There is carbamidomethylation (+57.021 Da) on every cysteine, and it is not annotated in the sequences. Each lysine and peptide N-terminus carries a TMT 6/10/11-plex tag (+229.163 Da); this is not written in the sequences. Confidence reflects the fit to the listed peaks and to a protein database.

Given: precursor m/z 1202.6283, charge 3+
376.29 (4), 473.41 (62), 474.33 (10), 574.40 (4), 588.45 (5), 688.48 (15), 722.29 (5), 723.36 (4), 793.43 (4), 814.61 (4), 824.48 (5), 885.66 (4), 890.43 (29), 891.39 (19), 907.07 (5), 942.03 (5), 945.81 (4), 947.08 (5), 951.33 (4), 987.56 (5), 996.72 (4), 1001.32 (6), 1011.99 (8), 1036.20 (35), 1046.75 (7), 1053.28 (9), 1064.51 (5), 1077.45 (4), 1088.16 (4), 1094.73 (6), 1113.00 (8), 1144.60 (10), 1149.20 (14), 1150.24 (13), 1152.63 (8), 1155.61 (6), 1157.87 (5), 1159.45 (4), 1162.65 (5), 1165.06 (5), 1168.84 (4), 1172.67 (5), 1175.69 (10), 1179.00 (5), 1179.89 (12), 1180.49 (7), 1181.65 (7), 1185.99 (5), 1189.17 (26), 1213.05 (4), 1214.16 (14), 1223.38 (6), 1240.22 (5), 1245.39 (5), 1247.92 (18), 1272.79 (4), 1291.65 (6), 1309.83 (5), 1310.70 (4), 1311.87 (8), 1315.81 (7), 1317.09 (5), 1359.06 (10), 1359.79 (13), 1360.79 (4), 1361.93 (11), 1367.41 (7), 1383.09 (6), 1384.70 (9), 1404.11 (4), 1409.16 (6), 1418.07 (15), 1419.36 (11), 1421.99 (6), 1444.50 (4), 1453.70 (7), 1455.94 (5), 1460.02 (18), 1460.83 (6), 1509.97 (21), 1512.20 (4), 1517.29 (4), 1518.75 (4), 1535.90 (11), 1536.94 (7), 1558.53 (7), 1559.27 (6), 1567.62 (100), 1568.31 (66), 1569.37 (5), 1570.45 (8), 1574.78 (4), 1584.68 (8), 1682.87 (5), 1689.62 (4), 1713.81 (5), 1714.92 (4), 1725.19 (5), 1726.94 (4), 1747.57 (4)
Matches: {"LDDDSDSPSFFEEKPEEPVVLALDPK": "99%"}
Modifications: only the fixed ones
Chemical formula: C154[13C]12H256N31[15N]3O54
Calculated mass: 3604.8645 Da
Precursor error: -0.4 ppm
Share of listed intensity explained: 44%
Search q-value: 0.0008
Precursor neutral mass: 3604.863 Da
Assigned peaks:
376.29 y_1
473.41 y_2
588.45 y_3
885.66 y_6
1309.83 y_10
1535.90 y_12
947.08 y_13^2+
1223.38 y_17^2+
1359.06 y_20^2+
1460.02 y_22^2+
688.48 b_4
890.43 b_6
1584.68 b_12
1713.81 b_13
1036.20 b_14^2+
1149.20 b_16^2+
1311.87 b_19^2+
1418.07 b_21^2+
1509.97 b_23^2+
1567.62 b_24^2+
474.33 y_2 M+1
891.39 b_6 M+1
1310.70 y_10 M+1
1536.94 y_12 M+1
1714.92 b_13 M+1

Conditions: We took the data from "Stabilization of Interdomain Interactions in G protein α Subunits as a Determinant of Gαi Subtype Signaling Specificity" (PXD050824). Sample: Homo sapiens. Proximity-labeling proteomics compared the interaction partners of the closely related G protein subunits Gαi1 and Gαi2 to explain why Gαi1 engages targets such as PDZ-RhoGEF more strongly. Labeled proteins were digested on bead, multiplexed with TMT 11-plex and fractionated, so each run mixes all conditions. Protease: trypsin. The mass spectrometer used was Orbitrap Fusion, with CID as the fragmentation method. MS2 resolution: low (0.5 m/z tolerance).